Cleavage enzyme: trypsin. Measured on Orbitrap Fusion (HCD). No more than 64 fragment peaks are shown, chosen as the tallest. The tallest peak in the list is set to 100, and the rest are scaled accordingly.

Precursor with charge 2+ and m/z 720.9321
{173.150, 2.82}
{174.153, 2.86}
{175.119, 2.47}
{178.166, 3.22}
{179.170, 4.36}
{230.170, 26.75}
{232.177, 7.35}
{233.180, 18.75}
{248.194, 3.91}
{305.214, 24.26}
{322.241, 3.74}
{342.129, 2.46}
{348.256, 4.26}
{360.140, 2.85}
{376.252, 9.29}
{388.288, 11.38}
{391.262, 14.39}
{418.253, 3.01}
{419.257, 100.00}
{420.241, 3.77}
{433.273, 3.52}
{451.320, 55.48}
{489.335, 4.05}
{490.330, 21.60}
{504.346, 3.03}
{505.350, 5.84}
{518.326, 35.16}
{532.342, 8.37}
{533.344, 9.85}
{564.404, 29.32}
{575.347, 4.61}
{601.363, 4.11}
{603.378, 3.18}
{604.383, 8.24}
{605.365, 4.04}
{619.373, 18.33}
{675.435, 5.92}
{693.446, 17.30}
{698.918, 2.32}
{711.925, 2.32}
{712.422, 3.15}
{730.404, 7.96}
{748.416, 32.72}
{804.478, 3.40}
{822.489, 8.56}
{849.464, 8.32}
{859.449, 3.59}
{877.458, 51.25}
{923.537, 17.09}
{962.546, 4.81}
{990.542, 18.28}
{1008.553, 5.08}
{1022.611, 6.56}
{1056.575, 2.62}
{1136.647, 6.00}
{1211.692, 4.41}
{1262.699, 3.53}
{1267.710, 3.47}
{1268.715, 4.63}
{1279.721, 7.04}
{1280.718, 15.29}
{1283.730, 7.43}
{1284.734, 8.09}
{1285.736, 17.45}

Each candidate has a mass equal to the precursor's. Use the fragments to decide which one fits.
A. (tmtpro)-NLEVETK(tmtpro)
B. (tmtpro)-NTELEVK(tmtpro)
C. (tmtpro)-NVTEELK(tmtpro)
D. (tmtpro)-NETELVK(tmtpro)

Best fit: C
Matched b and y ions by option: 5 for A, 4 for B, 12 for C and 4 for D.

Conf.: 99%
Labelled peaks: 451.320 (y1), 564.404 (y2), 693.446 (y3), 822.489 (y4), 923.537 (y5), 1022.611 (y6), 419.257 (b1), 518.326 (b2), 619.373 (b3), 748.416 (b4), 877.458 (b5), 990.542 (b6), 675.435 (y3-H2O), 804.478 (y4-H2O), 601.363 (b3-H2O), 730.404 (b4-H2O), 859.449 (b5-H2O), 391.262 (a1), 490.330 (a2), 849.464 (a5), 962.546 (a6), 711.925 (precursor-H2O²⁺), 712.422 (precursor-NH3²⁺), 342.129 (int. TEE-H2O), 360.140 (int. TEE), 305.214 (tag ion)